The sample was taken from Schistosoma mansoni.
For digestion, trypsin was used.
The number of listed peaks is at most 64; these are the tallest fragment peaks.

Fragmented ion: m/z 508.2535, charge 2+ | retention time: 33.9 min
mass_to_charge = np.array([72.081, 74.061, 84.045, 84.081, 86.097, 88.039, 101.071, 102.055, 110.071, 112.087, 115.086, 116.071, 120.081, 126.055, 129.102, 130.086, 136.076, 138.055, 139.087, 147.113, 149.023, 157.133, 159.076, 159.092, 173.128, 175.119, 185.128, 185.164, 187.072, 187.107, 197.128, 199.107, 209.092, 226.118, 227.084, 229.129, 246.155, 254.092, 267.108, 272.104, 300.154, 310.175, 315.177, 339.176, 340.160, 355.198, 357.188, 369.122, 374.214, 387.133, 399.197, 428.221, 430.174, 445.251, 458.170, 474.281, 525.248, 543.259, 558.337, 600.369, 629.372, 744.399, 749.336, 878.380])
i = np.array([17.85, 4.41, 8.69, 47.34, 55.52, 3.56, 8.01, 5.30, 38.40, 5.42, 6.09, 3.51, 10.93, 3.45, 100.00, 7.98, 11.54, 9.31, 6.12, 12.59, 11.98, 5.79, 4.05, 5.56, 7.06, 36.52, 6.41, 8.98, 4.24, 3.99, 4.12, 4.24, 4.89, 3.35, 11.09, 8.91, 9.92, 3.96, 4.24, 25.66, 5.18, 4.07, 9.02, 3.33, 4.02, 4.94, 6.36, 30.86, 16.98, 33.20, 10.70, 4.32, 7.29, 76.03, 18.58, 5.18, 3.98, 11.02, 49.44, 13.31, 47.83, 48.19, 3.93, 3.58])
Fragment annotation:
175.119,y1 +R
246.155,y2 +A
374.214,y3 +Q
445.251,y4 +A
558.337,y5 +L
629.372,y6 +A
744.399,y7 +D
272.104,b2 +C(pyrocam)K
387.133,b3 +D
458.170,b4 +A
229.129,y2-NH3
357.188,y3-NH3
428.221,y4-NH3
254.092,b2-H2O
369.122,b3-H2O
430.174,a4
157.133,AL-CO internal
159.076,DA-CO internal
185.128,AL internal
187.072,DA internal
300.154,DAL internal
84.045,imm. Q-NH3
84.081,imm. K-NH3
86.097,imm. L/I
88.039,imm. D
101.071,imm. Q
112.087,imm. R-NH3
Call: C(pyrocam)KDALAQAR 75%